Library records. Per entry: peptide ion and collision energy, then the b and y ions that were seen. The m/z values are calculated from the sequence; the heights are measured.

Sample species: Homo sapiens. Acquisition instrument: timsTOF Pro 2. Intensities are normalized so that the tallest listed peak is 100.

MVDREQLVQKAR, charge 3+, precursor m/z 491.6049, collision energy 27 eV
246.156; 18 y2
301.193; 19 y5(2+)
374.251; 46 y3
380.176; 22 b6(2+)
436.718; 27 b7(2+)
486.253; 25 b8(2+)
486.285; 15 y8(2+)
502.244; 9 b4
502.310; 48 y4
564.336; 17 y9(2+)
601.378; 44 y5
621.849; 100 y10(2+)
631.287; 6 b5
671.383; 73 y11(2+)
714.462; 29 y6
759.345; 58 b6
842.521; 11 y7
872.429; 72 b7
971.498; 24 b8
971.563; 6 y8
1099.556; 16 b9

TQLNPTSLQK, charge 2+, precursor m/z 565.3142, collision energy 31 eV
230.114; 15 b2
275.171; 9 y2
343.198; 9 b3
388.255; 20 y3
457.241; 10 b4
475.287; 14 y4
554.293; 3 b5
576.335; 8 y5
655.341; 2 b6
673.388; 100 y6
742.373; 2 b7
787.431; 52 y7
855.457; 3 b8
900.515; 53 y8
983.516; 10 b9
1028.573; 8 y9

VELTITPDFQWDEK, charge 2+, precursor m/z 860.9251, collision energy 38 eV
229.118; 23 b2
276.155; 20 y2
342.202; 25 b3
391.182; 14 y3
443.250; 47 b4
556.334; 38 b5
577.262; 23 y4
657.382; 100 b6
705.320; 19 y5
852.389; 15 y6
869.461; 14 b8
967.416; 12 y7
1016.530; 3 b9
1064.468; 51 y8
1144.589; 18 b10
1165.516; 45 y9
1278.600; 15 y10
1379.648; 14 y11
1492.732; 3 y12

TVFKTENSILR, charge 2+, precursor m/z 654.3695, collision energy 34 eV
288.203; 22 y2
348.192; 36 b3
476.287; 41 b4
488.319; 41 y4
577.334; 27 b5
602.362; 41 y5
706.377; 27 b6
731.405; 52 y6
832.452; 100 y7
960.547; 53 y8
1107.616; 34 y9
1133.620; 15 b10

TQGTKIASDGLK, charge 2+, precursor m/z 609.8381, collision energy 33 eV
287.135; 97 b3
317.218; 62 y3
388.183; 71 b4
432.245; 24 y4
516.278; 48 b5
519.277; 76 y5
590.314; 54 y6
629.362; 19 b6
700.399; 29 b7
703.398; 100 y7
831.493; 100 y8
902.458; 37 b9
932.541; 51 y9
959.479; 19 b10
989.563; 62 y10
1072.563; 20 b11

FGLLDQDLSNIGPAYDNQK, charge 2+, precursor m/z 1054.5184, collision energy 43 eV
318.181; 8 b3
504.241; 8 y4
546.292; 95 b5
667.305; 33 y5
789.378; 34 b7
835.394; 59 y7
892.416; 100 y8
902.462; 41 b8
989.494; 27 b9
1005.500; 62 y9
1103.537; 20 b10
1119.543; 36 y10
1206.575; 30 y11
1216.621; 41 b11
1273.642; 16 b12
1319.659; 36 y12
1434.686; 19 y13
1604.796; 18 b15

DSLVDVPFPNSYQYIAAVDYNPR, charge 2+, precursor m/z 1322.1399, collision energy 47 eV
272.172; 72 y2
386.215; 93 y3
530.246; 85 b5
629.314; 71 b6
664.305; 67 y5
726.367; 37 b7
834.410; 67 y7
873.435; 17 b8
905.448; 100 y8
1018.532; 17 y9
1181.595; 15 y10
1334.626; 51 b12
1559.749; 13 y13

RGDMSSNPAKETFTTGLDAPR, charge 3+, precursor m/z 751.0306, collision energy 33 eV
272.172; 38 y2
329.157; 20 b3
343.209; 51 y3
423.182; 71 b8(2+)
458.236; 29 y4
458.701; 33 b9(2+)
571.320; 22 y5
587.269; 79 b11(2+)
628.341; 16 y6
634.261; 17 b6
637.793; 21 b12(2+)
668.349; 46 y12(2+)
703.867; 51 y13(2+)
711.328; 56 b13(2+)
729.389; 62 y7
748.304; 100 b7
752.394; 44 y14(2+)
761.851; 38 b14(2+)
812.375; 33 b15(2+)
830.437; 36 y8
840.886; 41 b16(2+)
896.447; 74 y17(2+)
916.394; 27 b9
954.941; 42 b18(2+)
977.505; 20 y9
1044.489; 14 b10
1078.553; 31 y10
1173.532; 19 b11
1207.595; 14 y11
1335.690; 16 y12
1406.727; 8 y13

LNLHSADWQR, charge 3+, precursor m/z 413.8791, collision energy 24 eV
303.178; 35 y2
450.210; 100 y7(2+)
489.257; 50 y3
506.752; 79 y8(2+)
563.773; 56 y9(2+)
604.284; 35 y4
675.321; 43 y5
762.353; 74 y6
899.412; 49 y7

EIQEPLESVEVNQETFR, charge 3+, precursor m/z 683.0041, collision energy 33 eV
243.134; 15 b2
322.187; 13 y2
371.193; 39 b3
397.693; 13 y6(2+)
423.235; 35 y3
447.227; 12 y7(2+)
500.235; 29 b4
511.749; 14 y8(2+)
552.278; 44 y4
561.283; 19 y9(2+)
597.288; 22 b5
604.799; 19 y10(2+)
669.320; 6 y11(2+)
680.336; 42 y5
710.372; 31 b6
725.862; 3 y12(2+)
774.389; 55 y13(2+)
794.379; 100 y6
838.910; 12 y14(2+)
839.415; 34 b7
893.448; 57 y7
902.939; 31 y15(2+)
926.447; 42 b8
1022.490; 38 y8
1025.515; 6 b9
1121.559; 18 y9
1154.558; 16 b10
1208.591; 14 y10
1253.626; 13 b11
1337.633; 13 y11
1450.717; 15 y12